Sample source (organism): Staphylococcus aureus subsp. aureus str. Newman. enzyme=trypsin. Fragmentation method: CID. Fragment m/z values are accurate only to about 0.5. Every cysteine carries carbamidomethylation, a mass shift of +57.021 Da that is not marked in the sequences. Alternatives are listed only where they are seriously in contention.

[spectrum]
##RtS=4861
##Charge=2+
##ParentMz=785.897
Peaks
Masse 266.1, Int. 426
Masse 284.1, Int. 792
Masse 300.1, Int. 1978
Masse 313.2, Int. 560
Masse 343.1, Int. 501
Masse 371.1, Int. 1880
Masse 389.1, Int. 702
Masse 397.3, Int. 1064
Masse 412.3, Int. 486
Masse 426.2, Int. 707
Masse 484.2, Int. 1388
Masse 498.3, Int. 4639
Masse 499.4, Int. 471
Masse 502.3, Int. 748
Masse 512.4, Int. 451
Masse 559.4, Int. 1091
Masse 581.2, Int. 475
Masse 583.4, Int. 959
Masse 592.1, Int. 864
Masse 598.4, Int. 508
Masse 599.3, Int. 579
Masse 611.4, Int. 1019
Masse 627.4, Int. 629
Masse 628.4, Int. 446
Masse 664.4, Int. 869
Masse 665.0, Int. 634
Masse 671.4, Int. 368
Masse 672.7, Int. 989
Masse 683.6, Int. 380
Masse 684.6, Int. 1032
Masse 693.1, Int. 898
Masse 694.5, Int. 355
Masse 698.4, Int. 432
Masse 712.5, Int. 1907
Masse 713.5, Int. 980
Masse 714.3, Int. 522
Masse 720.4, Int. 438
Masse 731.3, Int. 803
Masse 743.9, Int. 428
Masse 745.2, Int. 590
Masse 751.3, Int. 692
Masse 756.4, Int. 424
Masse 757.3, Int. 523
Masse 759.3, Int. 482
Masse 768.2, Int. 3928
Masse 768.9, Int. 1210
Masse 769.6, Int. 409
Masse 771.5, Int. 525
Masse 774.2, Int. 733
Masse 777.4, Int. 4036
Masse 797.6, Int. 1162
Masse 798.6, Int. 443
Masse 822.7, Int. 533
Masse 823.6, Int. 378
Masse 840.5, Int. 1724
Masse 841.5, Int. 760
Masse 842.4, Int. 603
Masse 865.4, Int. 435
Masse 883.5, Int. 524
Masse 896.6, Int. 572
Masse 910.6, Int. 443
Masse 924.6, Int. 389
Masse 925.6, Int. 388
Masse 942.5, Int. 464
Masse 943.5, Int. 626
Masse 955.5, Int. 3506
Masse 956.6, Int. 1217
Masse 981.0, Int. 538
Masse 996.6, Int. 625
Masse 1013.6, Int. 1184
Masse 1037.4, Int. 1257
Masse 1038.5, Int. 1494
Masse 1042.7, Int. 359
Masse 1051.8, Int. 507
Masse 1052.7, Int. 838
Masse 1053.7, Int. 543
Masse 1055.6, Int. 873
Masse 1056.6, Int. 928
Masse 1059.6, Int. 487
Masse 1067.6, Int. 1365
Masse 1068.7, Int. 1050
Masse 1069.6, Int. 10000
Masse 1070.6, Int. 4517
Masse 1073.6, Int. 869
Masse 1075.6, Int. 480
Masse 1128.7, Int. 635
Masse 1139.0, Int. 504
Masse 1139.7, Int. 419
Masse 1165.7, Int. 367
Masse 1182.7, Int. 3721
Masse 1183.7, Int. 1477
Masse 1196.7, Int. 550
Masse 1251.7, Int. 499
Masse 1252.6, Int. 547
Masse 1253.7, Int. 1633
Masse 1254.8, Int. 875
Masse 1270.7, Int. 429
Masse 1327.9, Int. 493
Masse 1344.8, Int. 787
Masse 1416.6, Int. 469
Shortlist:
1. EGMALNDQTITIEK[Label:13C(6)15N(2)] | 99%
Formula: C59[13C]6H111N15[15N]2O25S | Explained intensity: 56% | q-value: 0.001 | Protein: Protein GlcT (glcT, A6QGR0) | Residues: 37-50
Interpreted peaks: 266.1 [y2-H2O] | 284.1 [y2] | 300.1 [b3-H2O] | 371.1 [b4-H2O] | 389.1 [b4] | 397.3 [y3] | 484.2 [b5-H2O] | 498.3 [y4] | 499.4 [y4 isotope] | 502.3 [b5] | 592.1 [y10++] | 598.4 [b6-H2O] | 599.3 [b6-NH3] | 611.4 [y5] | 627.4 [y11++] | 693.1 [y12++] | 694.5 [y6-H2O] | 712.5 [y6] | 713.5 [y6 isotope] | 731.3 [b7] | 777.4 [precursor-H2O++] | 840.5 [y7] | 955.5 [y8] | 956.6 [y8 isotope] | 1055.6 [b10-H2O] | 1069.6 [y9] | 1070.6 [y9 isotope] | 1073.6 [b10] | 1165.7 [y10-NH3] | 1182.7 [y10] | 1183.7 [y10 isotope] | 1253.7 [y11] | 1254.8 [y11 isotope] | 1270.7 [b12-NH3] | 1416.6 [b13]